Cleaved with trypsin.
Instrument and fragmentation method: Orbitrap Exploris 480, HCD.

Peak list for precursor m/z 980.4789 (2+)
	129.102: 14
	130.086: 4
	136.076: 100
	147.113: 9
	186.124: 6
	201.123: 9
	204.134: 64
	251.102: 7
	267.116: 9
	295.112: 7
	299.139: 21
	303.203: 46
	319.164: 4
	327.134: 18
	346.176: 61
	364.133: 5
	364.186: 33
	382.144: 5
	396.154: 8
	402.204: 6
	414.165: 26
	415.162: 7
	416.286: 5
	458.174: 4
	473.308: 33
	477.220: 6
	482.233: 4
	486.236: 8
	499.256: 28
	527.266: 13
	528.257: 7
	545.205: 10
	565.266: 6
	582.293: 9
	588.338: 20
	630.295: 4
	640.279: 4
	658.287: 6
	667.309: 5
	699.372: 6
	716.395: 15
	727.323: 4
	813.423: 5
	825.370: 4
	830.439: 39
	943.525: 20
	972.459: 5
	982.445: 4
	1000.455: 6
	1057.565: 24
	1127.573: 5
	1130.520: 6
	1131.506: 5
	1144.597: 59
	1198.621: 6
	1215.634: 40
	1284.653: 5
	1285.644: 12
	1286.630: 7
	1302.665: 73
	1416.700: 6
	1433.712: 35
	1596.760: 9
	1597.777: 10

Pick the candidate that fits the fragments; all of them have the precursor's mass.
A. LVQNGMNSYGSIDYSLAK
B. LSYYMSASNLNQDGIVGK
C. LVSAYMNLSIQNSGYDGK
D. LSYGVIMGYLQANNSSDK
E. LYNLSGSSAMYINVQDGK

Answer: B

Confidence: 99%
Fragment assignments:
imm(Y) 136.076
y13+ 1302.665
y2+ 204.134
b3-H2O+ 346.176
y11+ 1144.597
y3+ 303.203
y12+ 1215.634
y8+ 830.439
y14+ 1433.712
b3+ 364.186
y5+ 473.308
internal SYY 414.165
y10+ 1057.565
internal YY-CO 299.139
y9+ 943.525
y6+ 588.338
internal YY 327.134
y7+ 716.395
y1-H2O+ 129.102
y13-NH3+ 1285.644
y15+ iso1 1597.777
internal SYYM 545.205
b2+ 201.123
y15+ 1596.760
y1+ 147.113
internal YM-CO 267.116
internal SYY-H2O 396.154
internal SY 251.102
internal YM 295.112
y2-H2O+ 186.124
y7-NH3+ 699.372
b5+ 658.287
b10+ 1130.520
y11-NH3+ 1127.573
internal YMS 382.144
y13-H2O+ 1284.653
internal YMS-H2O 364.133
y4+ 416.286
internal YYM 458.174
y1-NH3+ 130.086
a5+ 630.295
b5-H2O+ 640.279